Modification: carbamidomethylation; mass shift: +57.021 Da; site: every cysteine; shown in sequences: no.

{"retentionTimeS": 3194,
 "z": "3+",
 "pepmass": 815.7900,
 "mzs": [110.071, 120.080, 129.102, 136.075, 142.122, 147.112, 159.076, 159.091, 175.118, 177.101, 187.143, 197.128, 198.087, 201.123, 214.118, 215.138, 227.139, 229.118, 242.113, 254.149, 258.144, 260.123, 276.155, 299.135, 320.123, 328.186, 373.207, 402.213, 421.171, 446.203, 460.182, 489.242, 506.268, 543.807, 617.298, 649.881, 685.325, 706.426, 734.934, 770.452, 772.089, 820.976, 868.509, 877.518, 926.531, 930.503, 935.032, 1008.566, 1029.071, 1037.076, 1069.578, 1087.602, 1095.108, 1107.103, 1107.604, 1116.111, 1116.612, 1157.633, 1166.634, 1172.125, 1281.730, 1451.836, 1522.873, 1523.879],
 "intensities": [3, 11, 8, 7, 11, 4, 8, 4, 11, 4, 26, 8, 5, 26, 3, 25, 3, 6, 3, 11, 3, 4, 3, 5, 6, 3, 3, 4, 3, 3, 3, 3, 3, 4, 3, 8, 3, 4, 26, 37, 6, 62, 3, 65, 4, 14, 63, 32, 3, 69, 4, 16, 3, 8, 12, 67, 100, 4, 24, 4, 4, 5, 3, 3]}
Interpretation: ITGTGFDLTAGIIVRPALE[Methyl]SPFR
Estimated confidence: 65%
Close rivals: n/a
Measured neutral mass: 2444.348 Da
Fragment assignments: immonium F = 120.080, internal TG = 159.076, y1 = 175.118, a2 = 187.143, b2-H2O = 197.128, internal DL-CO = 201.123, b2 = 215.138, internal DL = 229.118, internal TGT-H2O = 242.113, b3-H2O = 254.149, internal TGT = 260.123, internal GFD = 320.123, internal ALE[Methyl] = 328.186, b4 = 373.207, y3-NH3 = 402.213, internal TGFD = 421.171, y4-NH3 = 489.242, y4 = 506.268, y9(2+) = 543.807, y11(2+) = 649.881, y12(2+) = 706.426, y13(2+) = 734.934, y14(2+) = 770.452, y15(2+) = 820.976, y16-H2O(2+) = 868.509, y16(2+) = 877.518, y8 = 930.503, y17(2+) = 935.032, y18(2+) = 1008.566, y19(2+) = 1037.076, y9-NH3 = 1069.578, y20(2+) = 1087.602, y21-H2O(2+) = 1107.103, y21-NH3(2+) = 1107.604, y21(2+) = 1116.111, y21(2+) M+1 = 1116.612, y22-H2O(2+) = 1157.633, y22(2+) = 1166.634, y11-NH3 = 1281.730, y13-NH3 = 1451.836, y14-NH3 = 1522.873, y14-NH3 M+1 = 1523.879

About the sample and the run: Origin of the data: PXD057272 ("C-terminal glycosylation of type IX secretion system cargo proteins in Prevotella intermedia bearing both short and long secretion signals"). Material from Prevotella intermedia ATCC 25611 = DSM 20706 was analysed. Recorded for this sample: strain: ATCC 25611; medium: brain-heart infusion and tryptic soy broth with hemin, vitamin K and cysteine; time: 24 h growth. Peptides were generated by digestion with trypsin. Spectra were acquired on Orbitrap Fusion Lumos.